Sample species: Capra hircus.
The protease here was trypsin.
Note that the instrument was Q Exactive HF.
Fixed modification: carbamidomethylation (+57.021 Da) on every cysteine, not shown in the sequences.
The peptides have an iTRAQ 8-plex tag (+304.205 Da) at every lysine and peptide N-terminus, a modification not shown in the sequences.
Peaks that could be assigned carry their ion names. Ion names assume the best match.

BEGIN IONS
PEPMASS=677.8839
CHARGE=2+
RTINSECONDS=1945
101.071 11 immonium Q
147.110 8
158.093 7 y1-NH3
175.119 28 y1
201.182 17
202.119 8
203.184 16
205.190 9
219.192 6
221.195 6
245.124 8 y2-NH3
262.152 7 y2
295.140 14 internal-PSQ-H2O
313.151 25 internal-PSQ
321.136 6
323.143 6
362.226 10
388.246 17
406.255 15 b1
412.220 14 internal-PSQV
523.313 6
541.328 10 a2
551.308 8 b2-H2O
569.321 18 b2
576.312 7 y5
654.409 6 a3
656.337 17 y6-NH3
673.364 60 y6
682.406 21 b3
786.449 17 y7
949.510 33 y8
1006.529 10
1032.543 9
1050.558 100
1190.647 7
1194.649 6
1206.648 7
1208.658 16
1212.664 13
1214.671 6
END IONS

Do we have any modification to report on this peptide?
No modifications to list.

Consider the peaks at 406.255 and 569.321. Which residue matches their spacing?
They sit 163.066 apart, and that matches tyrosine (Y) (residue mass 163.063).

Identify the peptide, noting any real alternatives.
TYLPSQVSR
Chance of being right: 99%

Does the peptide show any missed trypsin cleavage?
Missed cleavages: none.